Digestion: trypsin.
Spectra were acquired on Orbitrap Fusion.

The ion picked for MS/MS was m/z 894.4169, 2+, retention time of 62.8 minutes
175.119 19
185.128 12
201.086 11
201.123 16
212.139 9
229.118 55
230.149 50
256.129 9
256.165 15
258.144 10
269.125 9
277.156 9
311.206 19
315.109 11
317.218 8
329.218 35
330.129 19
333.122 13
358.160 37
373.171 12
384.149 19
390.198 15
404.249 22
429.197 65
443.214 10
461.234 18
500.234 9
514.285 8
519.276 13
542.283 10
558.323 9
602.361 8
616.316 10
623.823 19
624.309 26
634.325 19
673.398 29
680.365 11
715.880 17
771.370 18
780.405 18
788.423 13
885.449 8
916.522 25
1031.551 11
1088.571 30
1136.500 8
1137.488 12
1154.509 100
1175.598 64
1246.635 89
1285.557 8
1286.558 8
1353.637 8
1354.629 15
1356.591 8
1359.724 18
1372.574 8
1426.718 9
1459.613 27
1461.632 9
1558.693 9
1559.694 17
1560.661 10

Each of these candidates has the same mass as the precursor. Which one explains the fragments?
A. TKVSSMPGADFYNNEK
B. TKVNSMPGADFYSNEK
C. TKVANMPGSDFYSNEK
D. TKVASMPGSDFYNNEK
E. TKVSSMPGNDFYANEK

E; TKVSSMPGNDFYANEK. The counts of b and y ions that match are 9 for A, 5 for B, 5 for C, 5 for D and 12 for E.

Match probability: 99%
Ion assignments: 212.139 [b2-H2O]; 230.149 [b2]; 258.144 [y2-H2O]; 269.125 [PGN internal]; 311.206 [b3-H2O]; 329.218 [b3]; 373.171 [y3-NH3]; 384.149 [PGND internal]; 390.198 [y3]; 443.214 [b9-NH3++]; 461.234 [y4]; 500.234 [b10-H2O++]; 616.316 [b6-H2O]; 624.309 [y5]; 634.325 [b6]; 771.370 [y6]; 1136.500 [y10-H2O]; 1137.488 [y10-NH3]; 1154.509 [y10]; 1285.557 [y11]; 1286.558 [y11 isotope]; 1372.574 [y12]; 1459.613 [y13]; 1558.693 [y14]; 1559.694 [y14 isotope]